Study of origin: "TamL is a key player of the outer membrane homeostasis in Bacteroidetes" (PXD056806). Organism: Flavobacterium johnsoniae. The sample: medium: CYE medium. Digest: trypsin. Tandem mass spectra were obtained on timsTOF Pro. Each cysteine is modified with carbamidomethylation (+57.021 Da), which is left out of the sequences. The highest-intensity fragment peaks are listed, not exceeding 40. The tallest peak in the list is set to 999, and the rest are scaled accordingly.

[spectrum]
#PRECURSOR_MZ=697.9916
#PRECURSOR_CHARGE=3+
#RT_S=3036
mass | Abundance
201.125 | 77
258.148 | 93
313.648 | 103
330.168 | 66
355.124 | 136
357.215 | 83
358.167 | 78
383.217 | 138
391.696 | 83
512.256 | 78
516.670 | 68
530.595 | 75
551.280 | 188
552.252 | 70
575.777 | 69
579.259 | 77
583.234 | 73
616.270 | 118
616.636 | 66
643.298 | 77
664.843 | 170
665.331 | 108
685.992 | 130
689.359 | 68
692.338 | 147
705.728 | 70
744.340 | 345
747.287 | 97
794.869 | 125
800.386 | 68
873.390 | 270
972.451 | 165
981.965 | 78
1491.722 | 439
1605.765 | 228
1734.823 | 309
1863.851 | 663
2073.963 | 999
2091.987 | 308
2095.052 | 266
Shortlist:
1) EVEENYVEKVETMEHAR [0.99]
Theoretical neutral mass: 2090.9579 Da
Error: -2.3 ppm
Share of listed intensity explained: 53%
Bonds covered: 12 of 16
From protein: Cell division protein FtsA (ftsA, A5FIX0)
Location: 418-434
Cleavage: one end was not made by the enzyme
Order not shown by the fragments: V7-K9, H15-R17
Annotated peaks: y(15) 1863.851, y(12) 1491.722, y(6) 744.340, y(14) 1734.823, y(7) 873.390, y(13) 1605.765, y(11) 2+ 664.843, y(8) 972.451, y(3) 383.217, y(13)-NH3 2+ 794.869, b(6)-NH3 747.287, internal VEK 357.215, b(3) 358.167, y(16) 2+ 981.965, y(4) 512.256, a(2) 201.125, y(5) 643.298, b(5)-H2O 583.234, b(9)-NH3 2+ 552.252, a(3) 330.168